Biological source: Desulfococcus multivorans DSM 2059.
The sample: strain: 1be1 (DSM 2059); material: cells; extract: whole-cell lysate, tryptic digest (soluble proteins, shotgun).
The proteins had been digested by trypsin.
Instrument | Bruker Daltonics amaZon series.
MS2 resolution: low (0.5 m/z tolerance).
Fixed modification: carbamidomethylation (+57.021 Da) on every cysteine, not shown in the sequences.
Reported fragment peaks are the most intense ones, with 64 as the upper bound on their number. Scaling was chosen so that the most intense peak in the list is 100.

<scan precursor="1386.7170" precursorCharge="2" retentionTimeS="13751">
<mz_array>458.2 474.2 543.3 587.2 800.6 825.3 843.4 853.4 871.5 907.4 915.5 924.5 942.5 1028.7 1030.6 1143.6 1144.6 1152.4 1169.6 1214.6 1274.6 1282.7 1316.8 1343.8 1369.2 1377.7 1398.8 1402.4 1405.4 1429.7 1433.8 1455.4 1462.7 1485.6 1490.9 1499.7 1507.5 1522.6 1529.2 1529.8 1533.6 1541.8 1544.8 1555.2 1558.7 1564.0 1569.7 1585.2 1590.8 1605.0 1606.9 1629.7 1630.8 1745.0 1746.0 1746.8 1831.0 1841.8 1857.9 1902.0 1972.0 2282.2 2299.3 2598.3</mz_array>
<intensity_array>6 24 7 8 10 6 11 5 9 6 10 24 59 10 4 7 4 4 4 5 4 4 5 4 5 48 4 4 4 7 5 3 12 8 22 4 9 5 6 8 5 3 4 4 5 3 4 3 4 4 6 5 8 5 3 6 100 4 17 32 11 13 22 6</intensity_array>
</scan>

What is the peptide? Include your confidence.
AMGLVSQLAAPENFEADLNTLIGEIR
Assignment confidence: 99%

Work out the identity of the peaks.
474.2 (y4), 587.2 (y5), 800.6 (b8), 843.4 (a9), 853.4 (b9-18), 871.5 (b9), 915.5 (y8), 924.5 (b10-18), 942.5 (b10), 1028.7 (y9), 1143.6 (y10), 1144.6 (y10 13C), 1214.6 (y11), 1282.7 (b13), 1343.8 (y12), 1377.7 (parent-18^2), 1429.7 (b14), 1490.9 (y13), 1541.8 (b15-17), 1558.7 (b15), 1605.0 (y14), 1629.7 (b16), 1745.0 (b17), 1746.0 (b17 13C), 1831.0 (y16), 1857.9 (b18), 1902.0 (y17), 1972.0 (b19), 2282.2 (b22-17), 2299.3 (b22), 2598.3 (b25)